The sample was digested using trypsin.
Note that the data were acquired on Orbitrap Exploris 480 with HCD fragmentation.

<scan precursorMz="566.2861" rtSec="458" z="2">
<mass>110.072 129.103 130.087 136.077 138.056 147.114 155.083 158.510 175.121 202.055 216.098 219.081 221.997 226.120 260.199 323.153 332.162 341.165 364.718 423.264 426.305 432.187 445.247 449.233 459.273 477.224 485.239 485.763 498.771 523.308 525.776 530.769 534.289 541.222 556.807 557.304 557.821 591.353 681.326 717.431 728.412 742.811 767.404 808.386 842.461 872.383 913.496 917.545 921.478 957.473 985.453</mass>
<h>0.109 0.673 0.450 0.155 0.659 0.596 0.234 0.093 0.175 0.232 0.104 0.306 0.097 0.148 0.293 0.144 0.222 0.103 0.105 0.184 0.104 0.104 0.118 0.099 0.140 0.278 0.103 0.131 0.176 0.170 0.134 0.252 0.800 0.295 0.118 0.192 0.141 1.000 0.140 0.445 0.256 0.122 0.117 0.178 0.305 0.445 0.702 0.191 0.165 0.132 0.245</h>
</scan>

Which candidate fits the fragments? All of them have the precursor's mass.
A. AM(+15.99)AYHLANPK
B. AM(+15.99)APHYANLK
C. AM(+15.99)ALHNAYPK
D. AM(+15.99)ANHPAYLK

Option: D; peptide: AM(+15.99)ANHPAYLK. The matched b and y ions number 6 for A, 8 for B, 6 for C and 12 for D.

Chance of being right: 99%
Annotated peaks: {"147.114": "y_1", "260.199": "y_2", "423.264": "y_3", "591.353": "y_5", "728.412": "y_6", "842.461": "y_7", "913.496": "y_8", "530.769": "y_9²⁺", "219.081": "b_2", "541.222": "b_5", "872.383": "b_8", "985.453": "b_9", "129.103": "y_1-H2O", "130.087": "y_1-NH3", "498.771": "y_9-CH4SO²⁺", "155.083": "b_2-CH4SO", "226.120": "b_3-CH4SO", "477.224": "b_5-CH4SO", "957.473": "a_9", "534.289": "precursor-CH4SO²⁺", "332.162": "PAY internal", "445.247": "PAYL internal", "110.072": "immonium H", "136.077": "immonium Y"}